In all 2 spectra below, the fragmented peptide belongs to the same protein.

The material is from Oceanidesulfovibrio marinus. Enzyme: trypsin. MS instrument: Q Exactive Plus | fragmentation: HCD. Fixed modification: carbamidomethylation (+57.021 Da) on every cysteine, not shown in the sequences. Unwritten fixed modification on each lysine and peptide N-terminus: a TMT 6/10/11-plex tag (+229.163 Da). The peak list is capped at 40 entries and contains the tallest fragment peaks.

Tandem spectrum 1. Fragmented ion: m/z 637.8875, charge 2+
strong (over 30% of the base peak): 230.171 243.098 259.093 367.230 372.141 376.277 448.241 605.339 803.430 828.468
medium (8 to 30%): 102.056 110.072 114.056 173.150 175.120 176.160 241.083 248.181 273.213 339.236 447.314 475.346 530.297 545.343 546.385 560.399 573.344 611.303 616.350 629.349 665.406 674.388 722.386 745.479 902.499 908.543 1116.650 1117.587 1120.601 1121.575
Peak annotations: 110.07 imm(H); 230.17 intact tag; 339.24 a1; 367.23 b1; 376.28 y1; 447.31 y2; 530.30 b2; 560.40 y3; 745.48 y5; 908.54 y6
Best match: HYNALAK
Chance of being right: 0.99
Could also be: none

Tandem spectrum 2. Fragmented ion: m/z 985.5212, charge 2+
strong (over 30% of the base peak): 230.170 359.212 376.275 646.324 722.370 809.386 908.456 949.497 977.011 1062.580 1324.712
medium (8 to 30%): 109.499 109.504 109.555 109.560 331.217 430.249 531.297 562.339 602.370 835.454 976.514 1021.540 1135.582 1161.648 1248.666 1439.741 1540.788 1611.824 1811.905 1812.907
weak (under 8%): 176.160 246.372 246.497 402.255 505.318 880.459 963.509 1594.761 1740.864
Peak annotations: 230.17 intact tag; 331.22 a1; 359.21 b1; 376.28 y1; 402.26 a2; 430.25 b2; 505.32 y2; 531.30 b3; 562.34 y3; 646.32 b4; 722.37 y4; 809.39 b5; 835.45 y5; 880.46 a6; 908.46 b6; 949.50 y6; 976.51 precursor-18(2+); 977.01 precursor-17(2+); 1021.54 b7; 1062.58 y7; 1135.58 b8; 1161.65 y8; 1248.67 b9; 1324.71 y9; 1439.74 y10; 1540.79 y11; 1594.76 b12; 1611.82 y12
Best match: EATDYVINLCGEK
Chance of being right: 0.99
Could also be: none

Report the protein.
Lactate utilization protein (DQK91_10510, A0A6P1ZIQ6).

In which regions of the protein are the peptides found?
EATDYVINLCGEK (29-41), HYNALAK (80-86).

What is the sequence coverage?
20 of 209 residues; coverage 10%.